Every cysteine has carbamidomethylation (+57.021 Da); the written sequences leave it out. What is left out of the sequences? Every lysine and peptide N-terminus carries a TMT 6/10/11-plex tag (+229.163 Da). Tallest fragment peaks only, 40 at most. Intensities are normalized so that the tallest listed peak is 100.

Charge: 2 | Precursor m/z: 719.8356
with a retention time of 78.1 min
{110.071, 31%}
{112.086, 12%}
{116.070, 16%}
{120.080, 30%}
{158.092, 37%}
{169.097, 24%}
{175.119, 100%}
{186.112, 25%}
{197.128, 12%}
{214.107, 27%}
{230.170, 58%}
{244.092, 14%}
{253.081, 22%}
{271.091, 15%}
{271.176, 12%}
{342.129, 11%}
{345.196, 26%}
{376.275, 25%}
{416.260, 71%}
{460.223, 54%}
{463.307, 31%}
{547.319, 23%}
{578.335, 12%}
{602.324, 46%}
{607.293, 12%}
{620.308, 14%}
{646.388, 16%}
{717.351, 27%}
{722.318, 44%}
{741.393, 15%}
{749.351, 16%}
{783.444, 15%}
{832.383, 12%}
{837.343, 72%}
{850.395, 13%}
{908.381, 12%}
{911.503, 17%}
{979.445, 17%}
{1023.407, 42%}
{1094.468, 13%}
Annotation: 175.12 (y1), 416.26 (y3), 602.32 (y5), 717.35 (y6), 832.38 (y7), 979.45 (y8), 1094.47 (y9), 345.20 (b1), 460.22 (b2), 607.29 (b3), 722.32 (b4), 837.34 (b5), 908.38 (b6), 1023.41 (b7), 158.09 (y1-NH3), 271.18 (y2-NH3), 244.09 (DQ internal), 112.09 (immonium R-NH3), 120.08 (immonium F), 230.17 (intact tag)
Top candidate: DDFDDADQLR
ID confidence: 0.99
Alternative assignments: nothing close
Chemical formula: C57[13C]4H92N15[15N]O24
Error: -0.6 ppm
Matched intensity: 65%
Backbone bonds with an ion: 8 of 9
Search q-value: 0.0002
Protein match: NEDD4 family-interacting protein 1 (NDFIP1, Q9BT67)
Protein positions: 102-111
Taxon: Homo sapiens
Precursor neutral mass: 1437.657 Da

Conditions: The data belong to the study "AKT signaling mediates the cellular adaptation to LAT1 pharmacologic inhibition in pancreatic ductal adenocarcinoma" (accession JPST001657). Organism(s): Homo sapiens. Conditions of this sample: strain: MIA PaCa-2; material: cells. Protein digestion was performed with trypsin. Tandem mass spectra were obtained on Q Exactive.